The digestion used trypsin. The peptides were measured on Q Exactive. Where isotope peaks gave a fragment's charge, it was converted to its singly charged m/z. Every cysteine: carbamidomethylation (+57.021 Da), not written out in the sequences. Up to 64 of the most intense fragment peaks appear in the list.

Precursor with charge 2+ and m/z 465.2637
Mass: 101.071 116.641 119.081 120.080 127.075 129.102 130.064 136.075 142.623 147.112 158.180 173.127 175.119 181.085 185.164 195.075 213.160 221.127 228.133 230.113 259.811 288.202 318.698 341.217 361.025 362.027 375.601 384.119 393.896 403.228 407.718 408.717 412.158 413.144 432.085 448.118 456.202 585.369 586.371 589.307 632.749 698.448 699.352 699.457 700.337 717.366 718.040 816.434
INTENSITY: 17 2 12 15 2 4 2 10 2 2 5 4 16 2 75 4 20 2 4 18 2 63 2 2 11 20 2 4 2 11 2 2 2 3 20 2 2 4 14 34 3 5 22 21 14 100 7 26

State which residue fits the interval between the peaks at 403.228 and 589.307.
The residue matching the gap of 186.079 is tryptophan (W), residue mass 186.079.

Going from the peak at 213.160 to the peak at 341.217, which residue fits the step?
Peak-to-peak difference 128.057; matches glutamine (Q), residue mass 128.059.

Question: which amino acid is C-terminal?
R, that is, arginine.

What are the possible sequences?
* IVQWDIR	secure, 99%

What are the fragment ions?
[(717.366, "y5"), (185.164, "a2"), (288.202, "y2"), (589.307, "y4"), (816.434, "y6"), (699.352, "y5-H2O"), (213.160, "b2"), (101.071, "imm. Q"), (175.119, "y1"), (700.337, "y5-NH3"), (403.228, "y3"), (228.133, "VQ internal"), (408.717, "y6²⁺"), (341.217, "b3")]

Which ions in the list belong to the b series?
b2 and b3.

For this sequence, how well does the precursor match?
Against the calculated m/z of 465.2638, the error is -0.2 ppm.

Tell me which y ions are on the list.
y1, y2, y3, y4, y5 and y6.